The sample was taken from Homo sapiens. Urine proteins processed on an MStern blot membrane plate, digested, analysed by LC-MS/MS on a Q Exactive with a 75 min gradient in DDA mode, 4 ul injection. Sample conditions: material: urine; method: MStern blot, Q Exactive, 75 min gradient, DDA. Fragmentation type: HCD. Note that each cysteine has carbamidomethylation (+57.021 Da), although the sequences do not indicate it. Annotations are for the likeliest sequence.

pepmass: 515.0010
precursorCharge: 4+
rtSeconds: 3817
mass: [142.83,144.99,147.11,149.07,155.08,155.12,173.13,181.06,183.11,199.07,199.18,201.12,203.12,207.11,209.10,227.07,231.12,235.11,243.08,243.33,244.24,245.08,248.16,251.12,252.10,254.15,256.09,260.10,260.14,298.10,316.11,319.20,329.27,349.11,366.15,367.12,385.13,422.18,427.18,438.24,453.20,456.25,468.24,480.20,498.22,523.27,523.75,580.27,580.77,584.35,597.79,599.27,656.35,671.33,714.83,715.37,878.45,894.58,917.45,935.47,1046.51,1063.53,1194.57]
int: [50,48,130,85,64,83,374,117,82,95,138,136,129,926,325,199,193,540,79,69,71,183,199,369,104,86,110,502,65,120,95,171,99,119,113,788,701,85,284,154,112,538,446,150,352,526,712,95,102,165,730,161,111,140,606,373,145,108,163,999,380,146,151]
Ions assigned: 147.11 (y1 +K), 248.16 (y2 +T), 319.20 (y3 +A), 456.25 (y4 +H), 584.35 (y5 +K), 878.45 (y7 +YM), 935.47 (y8 +G), 468.24 (y8++), 1063.53 (y9 +Q), 1194.57 (y10 +M), 597.79 (y10++), 671.33 (y11++ +F), 714.83 (y12++ +S), 245.08 (b2 +ED), 316.11 (b3 +A), 438.24 (y4-H2O), 1046.51 (y9-NH3), 523.27 (y9-H2O++), 523.75 (y9-NH3++), 227.07 (b2-H2O), 298.10 (b3-H2O), 385.13 (b4-H2O), 498.22 (b5-H2O), 173.13 (internal SL-CO), 183.11 (internal SL-H2O), 201.12 (internal SL), 207.11 (internal SF-CO), 209.10 (internal HA), 235.11 (internal SF), 260.10 (internal MQ), 260.14 (internal MK), 366.15 (internal SFM)
Putative IDs: {"EDASLLSFMQGYMKHATK": "almost certain"}
Molecular formula: C90H141N23O28S2
Theoretical neutral mass: 2055.9758 Da
Error: -0.4 ppm
Intensity explained: 70%
Protein: Apolipoprotein C-III (APOC3, P02656)
Observed mass: 2055.975 Da
Order taken from the database: E1-D2, S4-L6, Y12-M13